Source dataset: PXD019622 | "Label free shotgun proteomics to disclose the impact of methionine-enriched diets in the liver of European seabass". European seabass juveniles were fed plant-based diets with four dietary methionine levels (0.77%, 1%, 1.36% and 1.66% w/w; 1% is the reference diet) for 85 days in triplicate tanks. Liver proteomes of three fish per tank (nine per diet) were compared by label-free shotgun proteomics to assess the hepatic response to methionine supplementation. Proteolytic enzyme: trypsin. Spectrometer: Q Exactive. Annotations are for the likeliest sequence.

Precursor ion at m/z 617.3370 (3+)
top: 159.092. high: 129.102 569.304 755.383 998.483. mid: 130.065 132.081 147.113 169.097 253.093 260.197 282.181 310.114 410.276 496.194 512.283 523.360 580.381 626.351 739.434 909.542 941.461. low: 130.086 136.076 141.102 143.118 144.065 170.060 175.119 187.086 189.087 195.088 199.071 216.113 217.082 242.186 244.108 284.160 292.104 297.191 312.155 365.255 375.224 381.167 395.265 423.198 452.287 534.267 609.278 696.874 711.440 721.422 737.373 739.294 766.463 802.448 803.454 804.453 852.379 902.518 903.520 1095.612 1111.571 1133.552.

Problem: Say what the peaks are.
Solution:
159.092	imm W
129.102	y1-H2O
755.383	y6
569.304	y5
998.483	y8
739.434	b7
260.197	y2
282.181	int. PAL
410.276	int. IKPA
310.114	int. GHD
147.113	y1
169.097	int. PA
909.542	b9
626.351	b6
512.283	y4
496.194	int. WGHD
941.461	y7
253.093	int. HD
312.155	b3-H2O
375.224	y3
216.113	int. GW-CO
189.087	a2
130.086	y1-NH3
217.082	b2
423.198	int. GHDL
395.265	int. PALL
242.186	y2-H2O
721.422	b7-H2O
244.108	int. GW
452.287	int. PALLG
1111.571	y9
711.440	a7
141.102	int. PA-CO
195.088	int. GH
381.167	int. WGH
199.071	b2-H2O
737.373	y6-H2O
696.874	y12^2
1095.612	b10
297.191	int. KPA

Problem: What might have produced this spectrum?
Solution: DTIKPALLGWWGHDLK [very strong, 99%]

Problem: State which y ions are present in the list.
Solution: y1, y2, y3, y4, y5, y6, y7, y8, y9 and y12.

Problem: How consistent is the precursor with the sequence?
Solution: We calculate m/z 617.3368, so the error is +0.3 ppm.